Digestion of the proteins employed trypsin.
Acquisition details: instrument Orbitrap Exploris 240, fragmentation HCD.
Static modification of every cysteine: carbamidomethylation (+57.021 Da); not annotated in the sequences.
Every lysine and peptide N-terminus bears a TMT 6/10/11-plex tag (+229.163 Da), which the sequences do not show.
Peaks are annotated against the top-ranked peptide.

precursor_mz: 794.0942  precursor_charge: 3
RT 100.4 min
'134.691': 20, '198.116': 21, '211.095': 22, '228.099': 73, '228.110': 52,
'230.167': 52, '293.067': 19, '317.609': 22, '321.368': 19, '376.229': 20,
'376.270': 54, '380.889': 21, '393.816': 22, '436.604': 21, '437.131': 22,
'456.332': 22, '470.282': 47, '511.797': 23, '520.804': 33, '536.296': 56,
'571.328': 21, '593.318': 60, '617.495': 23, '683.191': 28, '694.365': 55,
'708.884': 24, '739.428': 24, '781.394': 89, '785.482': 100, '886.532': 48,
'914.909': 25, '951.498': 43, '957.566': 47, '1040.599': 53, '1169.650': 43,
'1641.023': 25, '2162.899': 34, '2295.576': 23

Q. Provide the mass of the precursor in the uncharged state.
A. Subtract 1.00728 from the m/z and multiply the result by 3: 2379.261 Da.

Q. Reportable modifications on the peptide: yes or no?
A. The answer is no.

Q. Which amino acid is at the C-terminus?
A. Lysine, K.

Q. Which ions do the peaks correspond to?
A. 230.167 [whole tag]; 376.270 [y1]; 456.332 [b2]; 536.296 [y2]; 593.318 [y3]; 694.365 [y4]; 781.394 [y5]; 785.482 [b5]; 886.532 [b6]; 951.498 [y7]; 957.566 [b7]; 1040.599 [b8-H2O]; 1169.650 [b9-H2O]

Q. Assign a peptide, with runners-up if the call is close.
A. IITLDTATEIEGLSTGCK (almost certain, 99%)